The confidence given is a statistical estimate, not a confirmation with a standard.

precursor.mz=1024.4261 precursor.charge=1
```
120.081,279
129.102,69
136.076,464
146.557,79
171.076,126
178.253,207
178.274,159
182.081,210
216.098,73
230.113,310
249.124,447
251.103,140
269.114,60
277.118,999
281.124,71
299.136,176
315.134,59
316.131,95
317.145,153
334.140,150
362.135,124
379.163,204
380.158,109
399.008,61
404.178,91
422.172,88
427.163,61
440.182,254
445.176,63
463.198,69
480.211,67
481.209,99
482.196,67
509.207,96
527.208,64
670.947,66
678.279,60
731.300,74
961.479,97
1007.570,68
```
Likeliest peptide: FEYSTQSY
Chance of being right: 99%
Backbone bonds with an ion: 4 of 7; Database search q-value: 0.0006; Protein: Elongator complex protein 3 (ELP3, Q9H9T3)
Annotated peaks:
182.081	y1
269.114	y2
277.118	b2
440.182	b3
251.103	y2-H2O
379.163	y3-H2O
480.211	y4-H2O
509.207	b4-H2O
249.124	a2
216.098	int(QS)
230.113	int(TQ)
299.136	int(STQ-H2O)
317.145	int(STQ)
404.178	int(STQS)
120.081	Imm-F
136.076	Imm-Y

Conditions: Sample source (organism): Homo sapiens. Recorded for this sample: clinical group: acute myeloid leukemia; extract: HLA-bound peptides (immunoprecipitation). Data were acquired on peptides that had not been treated with a protease. Peptides were fragmented with HCD.